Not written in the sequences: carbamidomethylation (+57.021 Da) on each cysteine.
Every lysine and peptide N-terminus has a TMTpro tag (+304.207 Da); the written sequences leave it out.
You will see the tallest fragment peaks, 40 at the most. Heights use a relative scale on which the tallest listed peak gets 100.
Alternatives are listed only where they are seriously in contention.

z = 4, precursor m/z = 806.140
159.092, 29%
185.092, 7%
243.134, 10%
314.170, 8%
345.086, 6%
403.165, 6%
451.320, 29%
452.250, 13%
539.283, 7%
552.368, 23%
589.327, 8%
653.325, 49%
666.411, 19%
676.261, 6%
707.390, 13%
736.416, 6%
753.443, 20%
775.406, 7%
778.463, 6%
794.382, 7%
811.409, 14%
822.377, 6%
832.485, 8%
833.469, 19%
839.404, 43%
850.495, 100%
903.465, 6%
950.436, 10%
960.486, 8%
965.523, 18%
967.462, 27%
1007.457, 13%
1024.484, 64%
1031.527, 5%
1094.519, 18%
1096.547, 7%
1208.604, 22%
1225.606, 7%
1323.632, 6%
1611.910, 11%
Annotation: 451.320 = y1, 552.368 = y2, 666.411 = y3, 753.443 = y4, 850.495 = y5, 965.523 = y6, 1225.606 = y8, 452.250 = b1, 539.283 = b2, 653.325 = b3, 839.404 = b4, 967.462 = b5, 1024.484 = b6, 1208.604 = b8, 1323.632 = b9, 736.416 = y4-17, 832.485 = y5-18, 833.469 = y5-17, 589.327 = b3-64, 775.406 = b4-64, 822.377 = b4-17, 903.465 = b5-64, 950.436 = b5-17, 960.486 = b6-64, 1031.527 = b7-64, 811.409 = a4, 185.092 = int PS, 243.134 = int LE, 314.170 = int LEA, 403.165 = int CLE, 159.092 = imm. W
First choice: M[Oxidation]SNWQGAIDSCLEALEMDPSNTK [0.99]
Mods: oxidation on M1
Formula: C123[13C]14H219N31[15N]4O47S3
Cleavages seen: 15 of 22
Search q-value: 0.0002

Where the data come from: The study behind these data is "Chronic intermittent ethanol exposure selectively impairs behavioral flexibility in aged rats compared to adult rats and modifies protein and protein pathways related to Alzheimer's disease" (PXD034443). Organism: Rattus norvegicus. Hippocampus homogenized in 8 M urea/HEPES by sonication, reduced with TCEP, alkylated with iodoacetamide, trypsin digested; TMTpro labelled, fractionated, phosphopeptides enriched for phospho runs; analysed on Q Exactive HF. The sample: material: hippocampus; time: aged (70 weeks old at start); tmt mix: ethanol gavage and water gavage rats; fraction: 20. Digestion enzyme: trypsin. Mass spectrometer used: Q Exactive HF.